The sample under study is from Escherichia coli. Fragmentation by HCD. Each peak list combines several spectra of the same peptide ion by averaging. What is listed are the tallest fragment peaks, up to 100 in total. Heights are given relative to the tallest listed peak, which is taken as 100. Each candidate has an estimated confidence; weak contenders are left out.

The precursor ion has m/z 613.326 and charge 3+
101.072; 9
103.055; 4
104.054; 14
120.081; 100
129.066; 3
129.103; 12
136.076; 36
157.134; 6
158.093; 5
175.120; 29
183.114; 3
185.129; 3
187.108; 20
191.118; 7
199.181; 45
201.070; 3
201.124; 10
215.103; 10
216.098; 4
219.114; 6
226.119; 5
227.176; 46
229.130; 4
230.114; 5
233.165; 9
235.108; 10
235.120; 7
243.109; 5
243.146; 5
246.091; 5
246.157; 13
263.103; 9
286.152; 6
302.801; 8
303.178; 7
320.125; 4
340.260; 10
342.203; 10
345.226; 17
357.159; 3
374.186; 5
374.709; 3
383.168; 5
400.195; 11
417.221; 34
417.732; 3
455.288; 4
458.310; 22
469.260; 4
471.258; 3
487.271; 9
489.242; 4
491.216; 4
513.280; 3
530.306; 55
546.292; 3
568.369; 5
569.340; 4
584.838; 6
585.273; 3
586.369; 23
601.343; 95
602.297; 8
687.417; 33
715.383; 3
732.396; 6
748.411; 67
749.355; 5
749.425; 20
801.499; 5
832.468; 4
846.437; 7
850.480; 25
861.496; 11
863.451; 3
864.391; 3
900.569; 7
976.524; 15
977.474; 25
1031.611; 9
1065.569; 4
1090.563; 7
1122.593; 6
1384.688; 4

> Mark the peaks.
Imm-Q 101.072, Imm-M 104.054, Imm-F 120.081, int(AI-CO) 157.134, y1-NH3 158.093, y1 175.120, int(AI) 185.129, int(FA-CO) 191.118, int(FA) 219.114, int(DF-CO) 235.108, int(NQ) 243.109, int(NK) 243.146, b2 246.091, int(DF) 263.103, y2-NH3 286.152, y2 303.178, int(LDL) 342.203, b3-NH3 357.159, b3 374.186, y6 2+ 374.709, y3-NH3 400.195, y3 417.221, b4-H2O 469.260, int(NKID) 471.258, b4 487.271, b8 2+ 489.242, int(DFLD) 491.216, y4-NH3 513.280, y4 530.306, b5-NH3 585.273, y5 601.343, b5 602.297, y6 748.411, y6 isotope 749.425, y7 861.496, y8 976.524, b8 977.474, b9 1090.563

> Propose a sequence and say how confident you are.
MNKIDFLDLFAINQR (prob. 99%)

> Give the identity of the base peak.
The ion Imm-F gives the peak at m/z 120.081; it corresponds to the immonium ion of phenylalanine.